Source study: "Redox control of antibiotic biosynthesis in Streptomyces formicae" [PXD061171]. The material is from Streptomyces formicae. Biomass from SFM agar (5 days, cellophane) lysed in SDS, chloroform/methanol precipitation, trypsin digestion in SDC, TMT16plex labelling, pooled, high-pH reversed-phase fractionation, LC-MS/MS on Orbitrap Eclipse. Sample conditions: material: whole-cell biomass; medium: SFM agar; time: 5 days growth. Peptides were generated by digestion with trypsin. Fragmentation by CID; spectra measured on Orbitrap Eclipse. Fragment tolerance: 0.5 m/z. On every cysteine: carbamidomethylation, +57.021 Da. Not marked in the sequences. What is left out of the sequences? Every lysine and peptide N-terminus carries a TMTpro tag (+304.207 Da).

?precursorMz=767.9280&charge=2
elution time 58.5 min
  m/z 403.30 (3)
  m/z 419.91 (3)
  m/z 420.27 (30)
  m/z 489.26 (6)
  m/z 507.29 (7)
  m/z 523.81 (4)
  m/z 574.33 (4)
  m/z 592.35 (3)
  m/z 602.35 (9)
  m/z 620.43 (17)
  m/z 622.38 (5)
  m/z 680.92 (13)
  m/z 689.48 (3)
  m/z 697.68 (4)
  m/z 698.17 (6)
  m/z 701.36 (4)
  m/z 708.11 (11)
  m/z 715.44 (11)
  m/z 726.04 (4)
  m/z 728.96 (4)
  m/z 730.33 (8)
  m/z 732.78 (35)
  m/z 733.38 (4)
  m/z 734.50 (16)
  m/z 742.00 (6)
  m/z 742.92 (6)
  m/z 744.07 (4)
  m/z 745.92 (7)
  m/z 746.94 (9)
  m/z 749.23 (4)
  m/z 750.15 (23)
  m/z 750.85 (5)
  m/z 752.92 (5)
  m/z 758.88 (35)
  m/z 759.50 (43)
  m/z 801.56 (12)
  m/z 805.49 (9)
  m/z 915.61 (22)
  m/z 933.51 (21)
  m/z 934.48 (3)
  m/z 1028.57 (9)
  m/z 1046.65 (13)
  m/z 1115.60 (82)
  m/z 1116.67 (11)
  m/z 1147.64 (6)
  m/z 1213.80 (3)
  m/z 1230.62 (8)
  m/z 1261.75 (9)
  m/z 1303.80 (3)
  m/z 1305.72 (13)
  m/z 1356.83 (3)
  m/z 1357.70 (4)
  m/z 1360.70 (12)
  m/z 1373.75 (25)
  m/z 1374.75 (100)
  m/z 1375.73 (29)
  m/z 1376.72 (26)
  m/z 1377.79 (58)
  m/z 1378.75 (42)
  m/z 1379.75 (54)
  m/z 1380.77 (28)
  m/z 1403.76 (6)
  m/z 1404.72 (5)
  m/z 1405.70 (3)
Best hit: DSINAQLTNVR (confidence 99%)
Chemical formula: C58[13C]7H112N18[15N]2O22 | Theoretical neutral mass: 1533.8436 Da | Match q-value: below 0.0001 | Measured neutral mass: 1533.841 Da
Peak labels:
  m/z 403.30 (3) ?
  m/z 419.91 (3) ?
  m/z 420.27 (30) b1
  m/z 489.26 (6) ?
  m/z 507.29 (7) b2
  m/z 523.81 (4) ?
  m/z 574.33 (4) ?
  m/z 592.35 (3) a3
  m/z 602.35 (9) y5 or b3-H2O
  m/z 620.43 (17) b3
  m/z 622.38 (5) ?
  m/z 680.92 (13) ?
  m/z 689.48 (3) ?
  m/z 697.68 (4) ?
  m/z 698.17 (6) ?
  m/z 701.36 (4) ?
  m/z 708.11 (11) ?
  m/z 715.44 (11) ?
  m/z 726.04 (4) ?
  m/z 728.96 (4) ?
  m/z 730.33 (8) y6
  m/z 732.78 (35) ?
  m/z 733.38 (4) ?
  m/z 734.50 (16) b4
  m/z 742.00 (6) ?
  m/z 742.92 (6) ?
  m/z 744.07 (4) ?
  m/z 745.92 (7) ?
  m/z 746.94 (9) ?
  m/z 749.23 (4) ?
  m/z 750.15 (23) ?
  m/z 750.85 (5) ?
  m/z 752.92 (5) ?
  m/z 758.88 (35) p-H2O 2+
  m/z 759.50 (43) ?
  m/z 801.56 (12) y7
  m/z 805.49 (9) b5
  m/z 915.61 (22) y8
  m/z 933.51 (21) b6
  m/z 934.48 (3) b6 iso1
  m/z 1028.57 (9) y9
  m/z 1046.65 (13) b7
  m/z 1115.60 (82) y10
  m/z 1116.67 (11) y10 iso1
  m/z 1147.64 (6) b8
  m/z 1213.80 (3) ?
  m/z 1230.62 (8) ?
  m/z 1261.75 (9) b9
  m/z 1303.80 (3) ?
  m/z 1305.72 (13) ?
  m/z 1356.83 (3) ?
  m/z 1357.70 (4) ?
  m/z 1360.70 (12) b10
  m/z 1373.75 (25) ?
  m/z 1374.75 (100) ?
  m/z 1375.73 (29) ?
  m/z 1376.72 (26) ?
  m/z 1377.79 (58) ?
  m/z 1378.75 (42) ?
  m/z 1379.75 (54) ?
  m/z 1380.77 (28) ?
  m/z 1403.76 (6) ?
  m/z 1404.72 (5) ?
  m/z 1405.70 (3) ?